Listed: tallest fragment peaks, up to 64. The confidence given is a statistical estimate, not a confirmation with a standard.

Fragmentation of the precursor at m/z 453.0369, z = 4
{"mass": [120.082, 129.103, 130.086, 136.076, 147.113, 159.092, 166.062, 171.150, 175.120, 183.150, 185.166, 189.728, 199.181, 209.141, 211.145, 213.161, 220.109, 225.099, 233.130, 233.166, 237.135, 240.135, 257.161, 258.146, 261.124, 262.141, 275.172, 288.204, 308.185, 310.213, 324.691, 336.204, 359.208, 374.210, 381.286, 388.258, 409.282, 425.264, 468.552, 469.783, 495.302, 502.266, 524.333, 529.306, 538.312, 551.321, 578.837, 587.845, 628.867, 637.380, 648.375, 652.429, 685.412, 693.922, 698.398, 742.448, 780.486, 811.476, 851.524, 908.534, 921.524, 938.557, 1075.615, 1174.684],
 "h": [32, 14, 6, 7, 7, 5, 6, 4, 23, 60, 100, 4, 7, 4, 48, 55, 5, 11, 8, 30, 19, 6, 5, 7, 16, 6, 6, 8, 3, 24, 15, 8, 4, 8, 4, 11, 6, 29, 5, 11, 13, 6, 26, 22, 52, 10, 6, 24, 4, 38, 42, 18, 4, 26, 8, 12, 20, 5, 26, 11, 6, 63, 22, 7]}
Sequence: LVIPLVVHSAQKVHLR [confident]
PTMs: none; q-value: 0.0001; Species: Homo sapiens; Observed mass: 1808.118 Da; Order not shown by the fragments: L1-V2
Peaks accounted for:
175.120  y1
288.204  y2
425.264  y3
524.333  y4
652.429  y5
780.486  y6
851.524  y7
938.557  y8
469.783  y8²⁺
1075.615  y9
538.312  y9²⁺
359.208  y9³⁺
1174.684  y10
587.845  y10²⁺
637.380  y11²⁺
693.922  y12²⁺
742.448  y13²⁺
495.302  y13³⁺
213.161  b2
921.524  y8-NH3
529.306  y9-H2O²⁺
578.837  y10-H2O²⁺
628.867  y11-NH3²⁺
685.412  y12-NH3²⁺
185.166  a2
183.150  internal IP-CO
209.141  internal VH-CO
211.145  internal IP
225.099  internal HS
237.135  internal VH
257.161  internal QK
310.213  internal VIP
336.204  internal VVH
409.282  internal PLVV

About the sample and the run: The material is from Homo sapiens. Recorded for this sample: strain: HEK293T; material: cells; genotype: SFB tag knock-in at endogenous RIF1 N-terminus; treatment: bait: SFB-RIF1; extract: chromatin fraction, tandem affinity purification. Cleavage enzyme: trypsin. The instrument in this experiment was Q Exactive HF; ions were fragmented by HCD.